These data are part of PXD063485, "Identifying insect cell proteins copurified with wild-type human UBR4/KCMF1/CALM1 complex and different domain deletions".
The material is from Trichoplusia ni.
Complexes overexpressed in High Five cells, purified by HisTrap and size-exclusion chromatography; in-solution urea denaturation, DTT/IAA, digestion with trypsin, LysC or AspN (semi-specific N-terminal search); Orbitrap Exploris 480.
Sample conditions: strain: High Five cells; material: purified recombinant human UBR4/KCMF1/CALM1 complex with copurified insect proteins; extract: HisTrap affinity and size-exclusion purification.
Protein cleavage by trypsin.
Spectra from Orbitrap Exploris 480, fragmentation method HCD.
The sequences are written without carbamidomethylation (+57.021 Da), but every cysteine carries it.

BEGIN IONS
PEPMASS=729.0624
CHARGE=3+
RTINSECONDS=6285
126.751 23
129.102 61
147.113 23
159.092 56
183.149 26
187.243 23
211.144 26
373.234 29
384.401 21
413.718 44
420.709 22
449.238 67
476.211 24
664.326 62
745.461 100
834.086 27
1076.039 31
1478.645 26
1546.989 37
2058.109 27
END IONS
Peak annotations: 129.102 -> y(1)-H2O+ | 147.113 -> y(1)+ | 183.149 -> internal IP-CO | 211.144 -> internal IP | 373.234 -> y(7)++ | 413.718 -> b(6)++ | 449.238 -> b(7)++ | 664.326 -> b(11)++ | 745.461 -> y(7)+
Peptide matches:
#1 [Carbamyl]-YVLRHNALSDDIPIAVAFK: 30%
#2 anything else: 70%
Neutral mass: 2184.165 Da